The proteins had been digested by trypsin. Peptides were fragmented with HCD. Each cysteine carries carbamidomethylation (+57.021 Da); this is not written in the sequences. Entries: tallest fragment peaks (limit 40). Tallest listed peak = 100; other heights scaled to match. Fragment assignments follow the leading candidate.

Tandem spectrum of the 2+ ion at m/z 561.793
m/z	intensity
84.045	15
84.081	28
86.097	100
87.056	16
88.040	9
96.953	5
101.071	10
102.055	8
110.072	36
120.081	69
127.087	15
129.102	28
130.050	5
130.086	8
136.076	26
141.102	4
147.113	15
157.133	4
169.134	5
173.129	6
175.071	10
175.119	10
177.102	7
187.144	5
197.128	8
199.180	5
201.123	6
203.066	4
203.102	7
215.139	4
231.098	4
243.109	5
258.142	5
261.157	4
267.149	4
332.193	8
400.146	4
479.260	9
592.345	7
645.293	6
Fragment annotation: 147.113 [y1], 332.193 [y3], 479.260 [y4], 592.345 [y5], 203.066 [b2], 129.102 [y1-H2O], 130.086 [y1-NH3], 258.142 [y2-NH3], 400.146 [b4-H2O], 88.040 [a1], 175.071 [a2], 187.144 [internal-TL-CO], 197.128 [internal-TL-H2O], 215.139 [internal-TL], 261.157 [internal-LF], 84.045 [immonium Q-NH3], 84.081 [immonium K-NH3], 86.097 [immonium L/I], 87.056 [immonium N], 101.071 [immonium Q], 120.081 [immonium F]
Possible identities:
1. DSNTLLFGQK (confidence 85%)
PTMs: none
Monoisotopic mass: 1121.5717 Da
Backbone bonds with an ion: 5 of 9
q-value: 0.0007
Observed mass: 1121.571 Da
Stretches of unproven order: D1-S2, N3-L5, G8-Q9